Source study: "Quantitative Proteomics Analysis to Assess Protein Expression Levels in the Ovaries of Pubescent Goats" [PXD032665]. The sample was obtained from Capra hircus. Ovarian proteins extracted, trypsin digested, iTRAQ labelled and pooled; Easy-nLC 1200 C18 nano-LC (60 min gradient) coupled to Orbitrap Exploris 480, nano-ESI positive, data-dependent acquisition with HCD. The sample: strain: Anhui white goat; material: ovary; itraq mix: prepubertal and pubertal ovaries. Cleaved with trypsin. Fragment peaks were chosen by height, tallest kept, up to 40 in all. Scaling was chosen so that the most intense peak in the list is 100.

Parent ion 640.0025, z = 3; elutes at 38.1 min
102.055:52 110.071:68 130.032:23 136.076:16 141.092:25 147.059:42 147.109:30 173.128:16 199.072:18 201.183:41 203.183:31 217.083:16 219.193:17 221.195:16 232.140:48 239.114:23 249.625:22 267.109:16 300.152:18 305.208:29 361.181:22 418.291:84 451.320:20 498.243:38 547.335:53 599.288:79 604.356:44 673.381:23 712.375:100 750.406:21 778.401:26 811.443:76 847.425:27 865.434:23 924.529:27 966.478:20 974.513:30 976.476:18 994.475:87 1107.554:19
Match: [+304.2054]-LEGC[+71.0371]SEIVLTHEGR (prob. 90%)
PTMs: an iTRAQ 8-plex tag on the N-terminus and propionamide on C4; Formula: C74[13C]7H136N23[15N]O27S; Precursor mass error: -4.0 ppm; Cleavages seen: 12 of 13
Peak annotations:
  232.140 y2+
  361.181 y3+
  498.243 y4+
  249.625 y4++
  599.288 y5+
  300.152 y5++
  712.375 y6+
  811.443 y7+
  924.529 y8+
  418.291 b1+
  547.335 b2+
  604.356 b3+
  778.401 b4+
  865.434 b5+
  994.475 b6+
  1107.554 b7+
  847.425 b5-H2O+
  976.476 b6-H2O+
  750.406 a4+
  966.478 a6+
  199.072 internal-SE-H2O
  217.083 internal-SE
  239.114 internal-TH
  267.109 internal-HE
  102.055 imm E
  110.071 imm H